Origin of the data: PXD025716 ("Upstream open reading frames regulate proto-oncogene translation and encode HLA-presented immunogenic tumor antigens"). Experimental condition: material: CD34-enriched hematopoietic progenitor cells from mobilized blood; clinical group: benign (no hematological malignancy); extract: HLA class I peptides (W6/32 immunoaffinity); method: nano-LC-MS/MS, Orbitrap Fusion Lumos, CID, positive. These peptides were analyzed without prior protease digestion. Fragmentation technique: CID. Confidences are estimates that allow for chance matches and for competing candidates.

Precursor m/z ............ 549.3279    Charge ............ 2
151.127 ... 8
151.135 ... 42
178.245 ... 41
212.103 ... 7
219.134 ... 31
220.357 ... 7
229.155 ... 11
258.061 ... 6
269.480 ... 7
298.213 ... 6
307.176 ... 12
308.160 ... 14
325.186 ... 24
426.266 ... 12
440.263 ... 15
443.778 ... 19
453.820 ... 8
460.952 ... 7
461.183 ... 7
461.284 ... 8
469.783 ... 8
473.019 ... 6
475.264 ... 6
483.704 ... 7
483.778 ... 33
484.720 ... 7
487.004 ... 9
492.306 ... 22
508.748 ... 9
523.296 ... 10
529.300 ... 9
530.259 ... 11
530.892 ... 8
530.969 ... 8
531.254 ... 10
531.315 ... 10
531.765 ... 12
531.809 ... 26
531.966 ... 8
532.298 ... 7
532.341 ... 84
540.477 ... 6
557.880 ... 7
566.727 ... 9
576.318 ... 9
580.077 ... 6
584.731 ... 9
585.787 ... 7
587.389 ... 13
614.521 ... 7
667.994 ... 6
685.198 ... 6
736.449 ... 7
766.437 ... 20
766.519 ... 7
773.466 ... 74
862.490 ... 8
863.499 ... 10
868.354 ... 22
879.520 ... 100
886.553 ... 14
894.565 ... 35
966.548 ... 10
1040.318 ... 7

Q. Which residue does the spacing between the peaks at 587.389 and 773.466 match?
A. It works out to 186.077, which fits tryptophan (W) (residue mass 186.079).

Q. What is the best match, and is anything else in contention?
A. NPIWRVISL (0.99)

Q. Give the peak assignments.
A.
ion	m/z
b7	879.520
y6	773.466
b8^2	483.778
y2	219.134
b3	325.186
y8^2	492.306
b6	766.437
y7^2	443.778
b7^2	440.263
y7	886.553
b3-NH3	308.160
y5	587.389
b3-H2O	307.176
b8	966.548
b7-NH3	862.490
b2	212.103
b8-NH3^2	475.264

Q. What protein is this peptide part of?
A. tRNA (guanosine(18)-2'-O)-methyltransferase TARBP1 (TARBP1, Q13395), residues 774 to 782.